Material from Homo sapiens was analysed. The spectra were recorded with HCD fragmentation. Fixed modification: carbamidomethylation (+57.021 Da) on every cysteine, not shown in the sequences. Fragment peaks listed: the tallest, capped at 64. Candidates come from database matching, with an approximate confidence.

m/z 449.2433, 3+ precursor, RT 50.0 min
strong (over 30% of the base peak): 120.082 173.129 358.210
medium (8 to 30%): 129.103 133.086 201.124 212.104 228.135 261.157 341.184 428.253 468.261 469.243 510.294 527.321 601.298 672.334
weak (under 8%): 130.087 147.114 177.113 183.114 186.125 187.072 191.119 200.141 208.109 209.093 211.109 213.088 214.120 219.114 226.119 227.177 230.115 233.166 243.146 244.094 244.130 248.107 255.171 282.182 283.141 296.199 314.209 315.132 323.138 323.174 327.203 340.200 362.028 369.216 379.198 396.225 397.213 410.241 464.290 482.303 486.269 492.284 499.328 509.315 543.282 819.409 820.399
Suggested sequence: SLLNVFADQPNK
Match probability: 0.99
Chemical formula: C60H96N16O19 | Calculated monoisotopic mass: 1344.7038 Da | Mass error: +3.2 ppm | Source protein: AMSH-like protease (STAMBPL1, Q96FJ0) | Position in protein: 221-232 | Organism: Homo sapiens | Order not fixed by the main ion series: S1-L2
Annotated peaks: 147.11 y1 | 261.16 y2 | 358.21 y3 | 486.27 y4 | 601.30 y5 | 672.33 y6 | 819.41 y7 | 201.12 b2 | 314.21 b3 | 428.25 b4 | 527.32 b5 | 129.10 y1-H2O | 130.09 y1-NH3 | 243.15 y2-H2O | 244.13 y2-NH3 | 340.20 y3-H2O | 341.18 y3-NH3 | 468.26 y4-H2O | 469.24 y4-NH3 | 183.11 b2-H2O | 296.20 b3-H2O | 410.24 b4-H2O | 509.32 b5-H2O | 510.29 b5-NH3 | 173.13 a2 | 499.33 a5 | 186.13 NV-CO internal | 187.07 AD internal | 191.12 FA-CO internal | 200.14 LN-CO internal | 212.10 PN internal | 214.12 NV internal | 219.11 FA internal | 226.12 QP internal | 227.18 LL internal | 228.14 LN internal | 244.09 DQ internal | 315.13 ADQ internal | 327.20 LNV internal | 120.08 imm F